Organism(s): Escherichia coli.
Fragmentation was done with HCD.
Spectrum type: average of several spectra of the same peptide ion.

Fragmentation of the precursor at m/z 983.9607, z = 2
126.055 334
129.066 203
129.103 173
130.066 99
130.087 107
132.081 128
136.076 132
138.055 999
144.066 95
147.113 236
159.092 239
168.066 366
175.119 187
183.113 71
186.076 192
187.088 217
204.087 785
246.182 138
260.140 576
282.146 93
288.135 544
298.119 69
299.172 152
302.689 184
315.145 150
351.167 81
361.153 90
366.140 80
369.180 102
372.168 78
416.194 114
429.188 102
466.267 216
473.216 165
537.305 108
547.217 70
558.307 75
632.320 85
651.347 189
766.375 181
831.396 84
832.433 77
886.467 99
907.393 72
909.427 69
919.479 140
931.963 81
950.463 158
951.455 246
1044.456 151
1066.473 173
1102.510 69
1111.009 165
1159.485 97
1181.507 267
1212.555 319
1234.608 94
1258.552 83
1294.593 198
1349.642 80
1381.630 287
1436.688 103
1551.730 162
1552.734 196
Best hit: TWQGLSLDDGQDNAGYVK
Confidence: 0.99
Molecular formula: C85H127N23O31; Matched intensity: 42%; Bond coverage: 14 of 17
Peak assignments: {"147.113": "y1", "246.182": "y2", "466.267": "y4", "537.305": "y5", "651.347": "y6", "766.375": "y7", "951.455": "y9", "1066.473": "y10", "1181.507": "y11", "1294.593": "y12", "1381.630": "y13", "1551.730": "y15", "288.135": "b2", "416.194": "b3", "473.216": "b4", "129.103": "y1-H2O", "130.087": "y1-NH3", "831.396": "y16-H2O++", "260.140": "a2", "299.172": "internal QGL", "372.168": "internal WQG", "136.076": "immonium Y", "159.092": "immonium W", "1552.734": "y15 13C"}